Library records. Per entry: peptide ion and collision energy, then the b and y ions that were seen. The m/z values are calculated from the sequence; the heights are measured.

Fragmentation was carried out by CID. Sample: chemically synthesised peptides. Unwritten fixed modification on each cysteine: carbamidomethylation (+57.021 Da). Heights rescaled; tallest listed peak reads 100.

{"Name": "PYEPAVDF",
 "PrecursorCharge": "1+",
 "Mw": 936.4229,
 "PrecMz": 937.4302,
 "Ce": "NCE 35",
 "masses": [380.182,390.166,451.219,487.219,548.271,558.256,657.324,677.314,772.351],
 "heights": [3,23,1,2,100,15,66,10,57],
 "label": ["y3","b3","y4","b4","y5","b5","b6","y6","b7"]}

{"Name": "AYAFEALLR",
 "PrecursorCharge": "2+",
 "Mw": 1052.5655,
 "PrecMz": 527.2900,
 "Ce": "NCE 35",
 "masses": [175.119,235.108,288.203,306.145,374.721,401.287,410.240,453.213,472.324,491.771,582.256,601.367,653.293,748.435,766.377,819.472,879.461],
 "heights": [5,31,18,20,1,13,6,12,24,8,10,36,8,51,15,100,11],
 "label": ["y1","b2","y2","b3","y6++","y3","y7++","b4","y4","y8++","b5","y5","b6","y6","b7","y7","b8"]}

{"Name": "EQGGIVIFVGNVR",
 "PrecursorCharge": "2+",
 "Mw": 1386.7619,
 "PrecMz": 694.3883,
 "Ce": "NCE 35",
 "masses": [258.108,274.187,372.151,388.230,445.252,452.274,485.235,544.320,565.838,584.304,629.867,804.473,844.456,903.541,943.525,1000.546,1016.625,1073.647,1114.589,1130.668,1213.658],
 "heights": [2,4,2,8,58,1,9,34,60,13,5,100,8,88,14,4,5,2,2,14,3],
 "label": ["b2","y2","b4","y3","y4","y8++","b5","y5","y11++","b6","y12++","y7","b8","y8","b9","b10","y9","y10","b11","y11","b12"]}

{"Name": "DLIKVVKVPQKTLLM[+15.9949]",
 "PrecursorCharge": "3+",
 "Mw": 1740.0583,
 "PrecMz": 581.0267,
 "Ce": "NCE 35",
 "masses": [166.053,229.118,279.137,342.202,392.221,398.768,423.741,448.302,470.297,473.276,493.269,537.323,569.366,586.857,621.364,624.906,636.391,668.434,675.429,700.439,731.971,749.423,756.981,788.513,796.529,846.475,895.598,945.544,1073.639],
 "heights": [3,16,6,7,14,1,100,22,4,19,3,10,18,3,9,3,20,27,2,35,21,10,21,77,14,75,42,6,1],
 "label": ["y1","b2","y2","b3","y3","b7++","y7++","b8++","b4","y8++","y4","y9++","b5","y10++","y5","b11++","y11++","b6","b12++","y12++","b13++","y6","y13++","b14++","b7","y7","b8","y8","y9"]}

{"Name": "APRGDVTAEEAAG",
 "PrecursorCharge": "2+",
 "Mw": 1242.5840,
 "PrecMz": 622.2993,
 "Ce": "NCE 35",
 "masses": [325.198,347.156,449.225,476.199,513.746,547.236,549.265,584.783,596.315,697.363,768.400,897.442,1026.485,1097.522],
 "heights": [1,1,3,2,21,1,86,100,3,3,4,5,5,2],
 "label": ["b3","y4","b9++","y5","b10++","y6","b11++","b12++","b6","b7","b8","b9","b10","b11"]}

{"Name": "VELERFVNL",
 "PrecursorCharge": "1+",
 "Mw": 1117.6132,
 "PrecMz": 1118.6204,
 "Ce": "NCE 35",
 "masses": [471.245,627.346,648.383,774.414,777.425,873.483,890.509,987.526,1019.552],
 "heights": [2,18,33,6,9,14,100,25,1],
 "label": ["b4","b5","y5","b6","y6","b7","y7","b8","y8"]}

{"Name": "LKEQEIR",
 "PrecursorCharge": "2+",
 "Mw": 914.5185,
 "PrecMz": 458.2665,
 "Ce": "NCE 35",
 "masses": [175.119,242.186,288.203,371.229,401.725,417.246,499.287,545.304,628.330,674.347,741.414,802.442],
 "heights": [5,21,35,11,41,6,1,21,17,100,4,2],
 "label": ["y1","b2","y2","b3","y6++","y3","b4","y4","b5","y5","b6","y6"]}

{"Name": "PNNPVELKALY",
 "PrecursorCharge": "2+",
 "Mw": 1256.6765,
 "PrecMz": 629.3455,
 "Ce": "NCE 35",
 "masses": [182.081,212.103,295.165,326.146,366.202,423.199,446.748,466.776,482.267,494.297,522.267,523.798,538.809,580.819,607.381,651.310,736.424,764.394,835.492,892.489,932.545,963.526,1046.588,1076.610,1160.631],
 "heights": [8,38,24,75,5,7,4,6,46,53,27,3,70,2,74,42,29,60,15,28,100,35,36,25,7],
 "label": ["y1","b2","y2","b3","y3","b4","b8++","y8++","b9++","y4","b5","y9++","b10++","y10++","y5","b6","y6","b7","y7","b8","y8","b9","y9","b10","y10"]}

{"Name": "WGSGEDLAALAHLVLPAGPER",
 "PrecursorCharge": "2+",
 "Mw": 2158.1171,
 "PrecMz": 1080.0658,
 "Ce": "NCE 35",
 "masses": [401.214,458.236,517.204,529.273,544.814,580.333,604.788,626.326,632.231,636.875,661.330,672.393,707.912,710.865,739.410,745.315,764.454,767.407,815.933,816.352,821.967,838.478,851.452,879.962,886.489,887.389,914.999,928.489,951.562,958.515,987.026,993.010,1000.473,1071.510,1088.621,1159.658,1208.569,1272.742,1321.654,1343.779,1414.817,1420.722,1527.901,1533.806,1630.859,1642.927,1701.896,1758.917,1985.013],
 "heights": [1,12,3,3,3,1,4,100,6,6,3,4,4,3,56,6,15,4,4,9,10,47,9,10,10,12,41,3,46,32,3,7,10,43,44,62,22,31,26,31,16,54,19,75,1,4,7,4,3],
 "label": ["y3","y4","b5","y5","y10++","y11++","b12++","y6","b6","y12++","b13++","y13++","y14++","b14++","y7","b7","y15++","b15++","b16++","b8","y16++","y8","b17++","b18++","y17++","b9","y18++","b19++","y9","y19++","y20++","b20++","b10","b11","y10","y11","b12","y12","b13","y13","y14","b14","y15","b15","b16","y16","b17","b18","b20"]}

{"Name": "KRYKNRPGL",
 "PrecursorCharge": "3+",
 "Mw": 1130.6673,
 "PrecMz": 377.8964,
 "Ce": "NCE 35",
 "masses": [286.176,342.711,424.243,502.293,556.320],
 "heights": [50,50,50,75,100],
 "label": ["y3","y6++","y7++","y8++","y5"]}

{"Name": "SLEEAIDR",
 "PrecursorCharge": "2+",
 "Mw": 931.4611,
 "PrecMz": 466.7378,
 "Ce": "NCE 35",
 "masses": [175.119,201.123,290.146,330.166,366.680,403.230,423.222,459.209,474.267,530.246,603.310,643.330,732.352,758.357],
 "heights": [4,33,21,14,14,23,5,19,23,12,38,7,100,3],
 "label": ["y1","b2","y2","b3","y6++","y3","y7++","b4","y4","b5","y5","b6","y6","b7"]}

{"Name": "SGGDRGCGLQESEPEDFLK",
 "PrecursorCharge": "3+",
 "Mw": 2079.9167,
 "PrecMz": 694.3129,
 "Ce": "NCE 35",
 "masses": [260.197,345.635,374.697,407.265,430.688,439.219,473.210,494.717,522.292,530.232,547.256,559.238,602.754,611.285,651.335,667.276,715.802,747.284,748.388,780.323,837.837,860.368,877.430,911.371,964.462,967.913,968.939,988.427,1093.505,1117.469,1204.501,1221.563,1333.544,1334.647],
 "heights": [1,1,12,3,4,4,2,21,3,2,2,19,21,13,2,85,1,3,100,1,4,20,14,6,26,13,6,7,16,2,3,3,3,2],
 "label": ["y2","b7++","y6++","y3","b9++","y7++","b5","b10++","y4","b6","y9++","b11++","b12++","y10++","y5","b13++","b14++","b8","y6","b15++","b16++","b9","y7","b17++","y8","b18++","y17++","b10","y9","b11","b12","y10","b13","y11"]}

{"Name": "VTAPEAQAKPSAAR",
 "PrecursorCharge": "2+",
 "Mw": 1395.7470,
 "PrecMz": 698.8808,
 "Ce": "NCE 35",
 "masses": [369.213,404.225,450.257,497.272,498.256,501.278,514.778,563.304,569.293,598.823,629.373,649.347,700.410,768.389,828.469,896.484,899.506,993.536,1028.548,1125.601,1196.638,1222.643],
 "heights": [1,2,11,4,2,39,2,100,2,29,13,13,1,4,13,3,11,10,3,12,3,1],
 "label": ["b4","y4","y9++","b10++","b5","y5","y10++","y11++","b6","y12++","y6","y13++","y7","b8","y8","b9","y9","b10","y10","y11","y12","b13"]}